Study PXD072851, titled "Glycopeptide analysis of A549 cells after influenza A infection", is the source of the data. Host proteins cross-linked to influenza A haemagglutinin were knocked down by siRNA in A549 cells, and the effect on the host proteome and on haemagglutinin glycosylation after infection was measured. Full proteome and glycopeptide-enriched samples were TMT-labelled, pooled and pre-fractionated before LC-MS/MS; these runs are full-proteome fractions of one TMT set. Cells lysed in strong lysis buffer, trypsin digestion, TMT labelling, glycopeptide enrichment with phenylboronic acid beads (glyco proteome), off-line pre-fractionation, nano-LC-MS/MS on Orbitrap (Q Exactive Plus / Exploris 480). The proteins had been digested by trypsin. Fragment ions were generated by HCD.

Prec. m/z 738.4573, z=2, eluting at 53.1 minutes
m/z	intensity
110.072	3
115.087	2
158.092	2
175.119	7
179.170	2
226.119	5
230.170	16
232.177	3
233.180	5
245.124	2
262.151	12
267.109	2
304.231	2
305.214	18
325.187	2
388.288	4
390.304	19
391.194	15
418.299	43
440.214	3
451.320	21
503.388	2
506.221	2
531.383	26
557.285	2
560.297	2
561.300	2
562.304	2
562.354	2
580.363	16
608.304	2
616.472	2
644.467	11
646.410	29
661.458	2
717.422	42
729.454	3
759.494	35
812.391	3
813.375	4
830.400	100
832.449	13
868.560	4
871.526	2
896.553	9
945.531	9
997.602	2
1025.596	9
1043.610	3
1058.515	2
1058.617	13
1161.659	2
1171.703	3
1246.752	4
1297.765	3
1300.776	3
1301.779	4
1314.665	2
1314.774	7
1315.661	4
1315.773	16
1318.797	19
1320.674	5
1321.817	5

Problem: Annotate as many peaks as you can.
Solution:
451.320: y1+ +K[+304.2071]
580.363: y2+ +E
717.422: y3+ +H
832.449: y4+ +D
945.531: y5+ +L
1058.617: y6+ +L
418.299: b1+ +[+304.2071]-I
531.383: b2+ +L
644.467: b3+ +L
759.494: b4+ +D
896.553: b5+ +H
1025.596: b6+ +E
562.354: y2-H2O+
390.304: a1+
503.388: a2+
616.472: a3+
868.560: a5+
997.602: a6+
729.454: parent-H2O++
267.109: internal HE
110.072: Imm-H
305.214: whole tag

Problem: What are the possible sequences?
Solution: [+304.2071]-ILLDHEK[+304.2071]
Confidence in the match: 0.99

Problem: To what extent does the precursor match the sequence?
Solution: That is an error of -0.3 ppm, since the calculated m/z is 738.4575.

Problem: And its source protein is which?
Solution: Arginine--tRNA ligase, cytoplasmic (RARS1, P54136, Homo sapiens), residues 564 to 570.

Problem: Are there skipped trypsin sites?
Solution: Missed sites: 0.